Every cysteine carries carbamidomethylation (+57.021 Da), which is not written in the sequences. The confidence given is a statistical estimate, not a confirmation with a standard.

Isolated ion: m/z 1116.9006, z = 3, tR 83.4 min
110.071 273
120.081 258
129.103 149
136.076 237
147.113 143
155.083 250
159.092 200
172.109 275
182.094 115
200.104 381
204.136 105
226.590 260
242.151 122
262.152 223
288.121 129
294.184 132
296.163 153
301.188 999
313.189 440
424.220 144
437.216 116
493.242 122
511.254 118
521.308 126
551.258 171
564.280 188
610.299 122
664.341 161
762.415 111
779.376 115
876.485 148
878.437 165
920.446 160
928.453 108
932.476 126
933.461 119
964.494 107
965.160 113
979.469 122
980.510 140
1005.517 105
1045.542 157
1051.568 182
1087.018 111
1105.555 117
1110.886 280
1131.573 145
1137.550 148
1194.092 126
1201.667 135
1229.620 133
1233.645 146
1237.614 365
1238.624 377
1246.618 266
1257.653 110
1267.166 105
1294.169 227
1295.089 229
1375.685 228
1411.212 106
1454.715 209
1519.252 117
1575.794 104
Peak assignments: {"147.113": "y1", "294.184": "y2", "204.136": "y3++", "521.308": "y4", "876.485": "y7", "1005.517": "y8", "1233.645": "y10", "1087.018": "y18++", "1137.550": "y19++", "1194.092": "y20++", "1237.614": "y21++", "1375.685": "y23++", "1411.212": "y24++", "1454.715": "y25++", "200.104": "b2", "313.189": "b3", "129.103": "y1-H2O", "182.094": "b2-H2O", "296.163": "b3-NH3", "424.220": "b4-NH3", "511.254": "b5-NH3", "1246.618": "b12-NH3", "1519.252": "b27-H2O++", "172.109": "a2", "1110.886": "prec-H2O+++", "242.151": "internal-LQ", "120.081": "imm F", "136.076": "imm Y"}
Peptide candidates:
* QALQSAYLSLTSESDYTEKDLENLQNLFK | 99%
Modified residues: none
Chemical formula: C147H230N36O53
Precursor mass error: +11.7 ppm
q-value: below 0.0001
Order not fixed by the main ion series: Q1-A2, Y7-L8, S12-K19, D20-L21, N23-Q25

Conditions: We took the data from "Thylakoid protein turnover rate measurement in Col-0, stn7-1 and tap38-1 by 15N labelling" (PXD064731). The sample is from Arabidopsis thaliana. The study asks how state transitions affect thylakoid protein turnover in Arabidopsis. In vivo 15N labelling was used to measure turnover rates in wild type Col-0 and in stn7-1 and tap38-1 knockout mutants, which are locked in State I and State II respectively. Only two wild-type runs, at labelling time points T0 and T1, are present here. Conditions of this sample: strain: Col-0; genotype: wild type; treatment: 15N metabolic labelling. Enzyme: trypsin. Precursors were fragmented using HCD; instrument: Orbitrap Exploris 240.